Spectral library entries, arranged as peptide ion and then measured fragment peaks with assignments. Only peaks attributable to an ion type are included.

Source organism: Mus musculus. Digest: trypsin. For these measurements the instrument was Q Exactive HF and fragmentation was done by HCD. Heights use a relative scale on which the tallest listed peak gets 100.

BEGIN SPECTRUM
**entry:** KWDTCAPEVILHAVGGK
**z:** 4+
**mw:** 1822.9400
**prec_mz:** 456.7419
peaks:
peak 110.0715 / 61 [Imm-H]
peak 129.1022 / 73 [y1-H2O]
peak 130.0862 / 39 [y1-NH3]
peak 147.1129 / 54 [y1]
peak 199.1072 / 64 [internal PE-CO]
peak 201.1234 / 31 [internal EV-CO]
peak 227.1022 / 90 [internal PE]
peak 229.1183 / 30 [internal EV]
peak 261.1553 / 56 [y3]
peak 326.1710 / 66 [internal PEV]
peak 341.2062 / 25 [y7 2+]
peak 360.2216 / 34 [y4]
peak 373.8878 / 100 [y11 3+]
peak 397.7487 / 22 [y8 2+]
peak 431.2612 / 64 [y5]
peak 439.2550 / 34 [internal PEVI]
peak 447.2828 / 27 [y9 2+]
peak 502.7993 / 25 [y10-H2O 2+]
peak 513.2467 / 33 [b4-H2O]
peak 531.2579 / 22 [b4]
peak 560.3298 / 48 [y11 2+]
peak 568.3189 / 73 [y6]
peak 634.2654 / 71 [b5]
peak 681.4028 / 68 [y7]
peak 705.3011 / 49 [b6]
peak 794.4866 / 39 [y8]
peak 893.5563 / 36 [y9]
END SPECTRUM
Certainty: 0.99

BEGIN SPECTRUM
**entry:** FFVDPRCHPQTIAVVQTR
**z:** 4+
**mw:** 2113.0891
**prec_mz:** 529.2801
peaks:
peak 110.0718 / 14 [Imm-H]
peak 120.0810 / 100 [Imm-F]
peak 175.1189 / 21 [y1]
peak 215.1390 / 13 [internal TI]
peak 226.1180 / 14 [internal PQ]
peak 267.1492 / 63 [a2]
peak 295.1443 / 38 [b2]
peak 404.2253 / 24 [y3]
peak 494.2298 / 54 [internal PRCH]
peak 503.2956 / 32 [y4]
peak 509.2388 / 13 [b4]
peak 535.9585 / 15 [y14 3+]
peak 536.2975 / 19 [y14 3+ isotope]
peak 602.3635 / 23 [y5]
peak 605.2876 / 28 [b10-H2O 2+]
peak 655.8083 / 13 [b11-H2O 2+]
peak 673.3986 / 50 [y6]
peak 786.4874 / 16 [y7]
peak 887.5241 / 26 [y8]
END SPECTRUM
Certainty: 0.99

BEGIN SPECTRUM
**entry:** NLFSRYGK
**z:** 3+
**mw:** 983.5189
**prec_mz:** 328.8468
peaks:
peak 120.0811 / 96 [Imm-F]
peak 129.1024 / 43 [y1-H2O]
peak 130.0865 / 25 [y1-NH3]
peak 136.0761 / 10 [Imm-Y]
peak 147.1128 / 24 [y1]
peak 200.1390 / 36 [a2]
peak 204.1350 / 9 [y2]
peak 244.1397 / 6 [internal SR]
peak 262.1544 / 7 [y4 2+]
peak 305.6690 / 100 [y5 2+]
peak 367.1977 / 9 [y3]
peak 379.2035 / 59 [y6 2+]
peak 391.2093 / 6 [internal FSR]
peak 464.2249 / 12 [internal SRYG]
peak 592.3199 / 6 [y5-H2O]
peak 593.3036 / 11 [y5-NH3]
peak 610.3307 / 39 [y5]
peak 757.4022 / 11 [y6]
END SPECTRUM
Certainty: 0.99